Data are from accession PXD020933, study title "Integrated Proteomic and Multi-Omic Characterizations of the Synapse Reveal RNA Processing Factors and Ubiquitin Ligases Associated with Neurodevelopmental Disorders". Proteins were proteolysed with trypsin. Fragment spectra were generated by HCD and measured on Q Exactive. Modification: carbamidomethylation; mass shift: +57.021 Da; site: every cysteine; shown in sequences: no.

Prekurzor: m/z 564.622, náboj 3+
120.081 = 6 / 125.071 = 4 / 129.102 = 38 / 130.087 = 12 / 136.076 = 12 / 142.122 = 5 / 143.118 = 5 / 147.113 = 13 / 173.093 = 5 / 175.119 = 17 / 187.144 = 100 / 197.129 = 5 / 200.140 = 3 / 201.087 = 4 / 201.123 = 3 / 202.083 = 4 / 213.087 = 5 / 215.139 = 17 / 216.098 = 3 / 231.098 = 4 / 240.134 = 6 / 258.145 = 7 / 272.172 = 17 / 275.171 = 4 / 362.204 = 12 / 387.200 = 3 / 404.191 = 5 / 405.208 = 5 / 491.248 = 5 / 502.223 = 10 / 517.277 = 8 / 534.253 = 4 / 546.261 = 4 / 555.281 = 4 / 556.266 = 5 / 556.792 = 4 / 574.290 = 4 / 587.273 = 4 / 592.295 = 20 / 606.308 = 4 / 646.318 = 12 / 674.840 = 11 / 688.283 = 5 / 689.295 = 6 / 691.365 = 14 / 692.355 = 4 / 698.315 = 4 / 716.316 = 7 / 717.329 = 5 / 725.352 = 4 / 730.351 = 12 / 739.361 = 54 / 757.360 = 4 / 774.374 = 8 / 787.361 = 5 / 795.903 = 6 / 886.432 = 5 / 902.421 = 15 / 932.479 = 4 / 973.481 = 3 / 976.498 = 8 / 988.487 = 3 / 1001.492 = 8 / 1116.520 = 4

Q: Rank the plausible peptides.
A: TIETRDGEVVTESQK (high)

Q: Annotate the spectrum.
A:
129.102: y1-18
130.087: y1-17
147.113: y1
173.093: y3-17^2
187.144: a2
197.129: b2-18
201.123: internal VT
213.087: internal ET-18
215.139: b2
216.098: internal SQ
231.098: internal ET
258.145: y2-17
275.171: y2
362.204: y3
387.200: internal ETR
491.248: y4
502.223: internal ETRD
546.261: y10^2
574.290: y5-18
592.295: y5
674.840: y12^2
691.365: y6
730.351: y13-18^2
739.361: y13^2
795.903: y14^2
902.421: b8
976.498: y9
1001.492: b9

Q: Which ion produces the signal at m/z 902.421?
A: The peak at m/z 902.421 belongs to b8, i.e. the first 8 residues (TIETRDGE), charge 1+.